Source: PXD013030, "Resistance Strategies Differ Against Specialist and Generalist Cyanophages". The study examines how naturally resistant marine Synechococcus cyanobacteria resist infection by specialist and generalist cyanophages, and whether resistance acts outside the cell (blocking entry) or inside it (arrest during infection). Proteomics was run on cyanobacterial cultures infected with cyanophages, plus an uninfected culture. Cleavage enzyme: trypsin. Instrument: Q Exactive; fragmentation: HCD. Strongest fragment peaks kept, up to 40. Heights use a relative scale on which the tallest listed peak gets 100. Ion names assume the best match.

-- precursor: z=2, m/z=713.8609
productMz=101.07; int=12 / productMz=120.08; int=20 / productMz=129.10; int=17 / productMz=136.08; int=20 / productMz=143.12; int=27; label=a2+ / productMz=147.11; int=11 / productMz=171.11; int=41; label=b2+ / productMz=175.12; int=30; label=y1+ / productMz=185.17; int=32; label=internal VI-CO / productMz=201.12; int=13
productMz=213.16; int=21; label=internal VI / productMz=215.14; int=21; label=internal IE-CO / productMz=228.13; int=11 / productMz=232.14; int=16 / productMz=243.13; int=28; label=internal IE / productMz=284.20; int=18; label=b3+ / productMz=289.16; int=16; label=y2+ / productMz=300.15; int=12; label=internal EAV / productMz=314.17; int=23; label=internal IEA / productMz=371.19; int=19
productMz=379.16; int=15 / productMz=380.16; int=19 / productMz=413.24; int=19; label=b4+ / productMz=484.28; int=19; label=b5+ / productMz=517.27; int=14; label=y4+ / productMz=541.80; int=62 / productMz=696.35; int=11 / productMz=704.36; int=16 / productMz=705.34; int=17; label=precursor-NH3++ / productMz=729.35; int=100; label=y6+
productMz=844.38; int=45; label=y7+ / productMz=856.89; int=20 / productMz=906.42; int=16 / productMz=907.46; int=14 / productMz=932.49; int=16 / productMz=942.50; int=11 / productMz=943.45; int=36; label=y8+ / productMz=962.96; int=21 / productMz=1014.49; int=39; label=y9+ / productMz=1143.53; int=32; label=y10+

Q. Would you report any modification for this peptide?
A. The answer is no.

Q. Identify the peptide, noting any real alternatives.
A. AVIEAVDPDLDNR 99%

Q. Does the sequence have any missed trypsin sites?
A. None present.

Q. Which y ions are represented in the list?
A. y1, y2, y4, y6, y7, y8, y9 and y10.

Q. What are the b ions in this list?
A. b2, b3, b4 and b5.